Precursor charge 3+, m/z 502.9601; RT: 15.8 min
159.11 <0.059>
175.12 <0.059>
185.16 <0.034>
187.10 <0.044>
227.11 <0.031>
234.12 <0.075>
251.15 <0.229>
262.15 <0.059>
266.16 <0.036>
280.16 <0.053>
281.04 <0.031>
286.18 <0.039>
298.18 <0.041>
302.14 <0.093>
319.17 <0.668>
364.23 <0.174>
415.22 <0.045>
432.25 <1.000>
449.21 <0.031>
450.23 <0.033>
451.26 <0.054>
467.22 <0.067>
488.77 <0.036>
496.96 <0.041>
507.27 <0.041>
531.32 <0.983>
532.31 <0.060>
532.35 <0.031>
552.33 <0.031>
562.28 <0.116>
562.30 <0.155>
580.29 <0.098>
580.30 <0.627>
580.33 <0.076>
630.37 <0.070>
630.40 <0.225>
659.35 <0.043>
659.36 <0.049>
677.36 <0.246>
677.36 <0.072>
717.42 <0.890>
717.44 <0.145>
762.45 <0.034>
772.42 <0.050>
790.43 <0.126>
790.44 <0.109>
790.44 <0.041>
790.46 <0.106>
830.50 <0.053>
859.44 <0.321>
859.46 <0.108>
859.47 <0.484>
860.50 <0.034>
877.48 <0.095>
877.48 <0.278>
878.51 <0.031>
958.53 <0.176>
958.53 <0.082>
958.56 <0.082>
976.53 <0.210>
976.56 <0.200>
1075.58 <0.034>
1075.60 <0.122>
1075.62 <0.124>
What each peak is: 175.12: y(1) +R; 262.15: y(2) +S; 319.17: y(3) +G; 432.25: y(4) +L; 531.32: y(5) +V; 266.16: y(5)++; 630.40: y(6) +V; 717.42: y(7) +S; 830.50: y(8) +L; 251.15: b(2) +IH; 364.23: b(3) +L; 451.26: b(4) +S; 580.30: b(5) +E; 677.36: b(6) +P; 790.44: b(7) +L; 877.48: b(8) +S; 976.56: b(9) +V; 488.77: b(9)++; 1075.62: b(10) +V; 302.14: y(3)-NH3; 415.22: y(4)-NH3; 562.30: b(5)-H2O; 659.35: b(6)-H2O; 772.42: b(7)-H2O; 859.47: b(8)-H2O; 958.53: b(9)-H2O; 762.45: a(7); 496.96: precursor-H2O+++; 286.18: internal-SVV; 467.22: internal-HLSE
ID: IHLSEPLSVVLGSR
Reliability: 0.99
Calculated mass: 1505.8566 Da
Error: +1.3 ppm
Explained intensity: 68%
Cleavages seen: 12 of 13
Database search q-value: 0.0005
Protein: Ligand-gated channel (CFBP3840_03420, A0A2K4WX63)
Residues: 464-477

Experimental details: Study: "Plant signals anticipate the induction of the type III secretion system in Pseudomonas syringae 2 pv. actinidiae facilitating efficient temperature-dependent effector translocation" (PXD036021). The biological source of the sample is Pseudomonas syringae. Sample details: material: culture supernatant (secretome); medium: hrp-inducing minimal medium (HIM). The proteins had been digested by trypsin. Analysis was carried out on TripleTOF 5600.